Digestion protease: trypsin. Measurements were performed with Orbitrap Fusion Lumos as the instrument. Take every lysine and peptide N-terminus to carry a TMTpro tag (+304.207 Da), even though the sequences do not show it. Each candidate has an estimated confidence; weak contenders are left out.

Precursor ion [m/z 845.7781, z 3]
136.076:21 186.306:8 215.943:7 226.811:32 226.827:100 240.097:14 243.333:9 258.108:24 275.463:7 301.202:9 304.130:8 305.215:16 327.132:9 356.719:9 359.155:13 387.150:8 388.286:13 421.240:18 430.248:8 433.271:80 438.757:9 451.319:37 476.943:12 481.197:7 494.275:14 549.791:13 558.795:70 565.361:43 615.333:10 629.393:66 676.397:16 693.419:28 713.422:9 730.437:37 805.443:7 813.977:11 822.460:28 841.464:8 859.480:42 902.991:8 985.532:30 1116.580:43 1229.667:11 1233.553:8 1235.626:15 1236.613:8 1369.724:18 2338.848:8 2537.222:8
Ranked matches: {"QPVTEQEIASYYEQNK": "very high"}
Molecular formula: C100[13C]14H177N23[15N]4O37
Theoretical neutral mass: 2534.3150 Da
Precursor error: -1.0 ppm
Explained intensity: 58%
Backbone bonds with an ion: 12 of 15
Measured neutral mass: 2534.312 Da
Peak assignments:
451.319  y(1)
565.361  y(2)
693.419  y(3)
822.460  y(4)
985.532  y(5)
1235.626  y(7)
433.271  b(1)
629.393  b(3)
730.437  b(4)
859.480  b(5)
1116.580  b(7)
1229.667  b(8)
676.397  y(3)-NH3
841.464  b(5)-H2O
1369.724  b(10)-H2O
240.097  internal-EQ-H2O
258.108  internal-EQ
327.132  internal-YY
359.155  internal-TEQ
387.150  internal-EQE
136.076  immonium Y
305.215  whole tag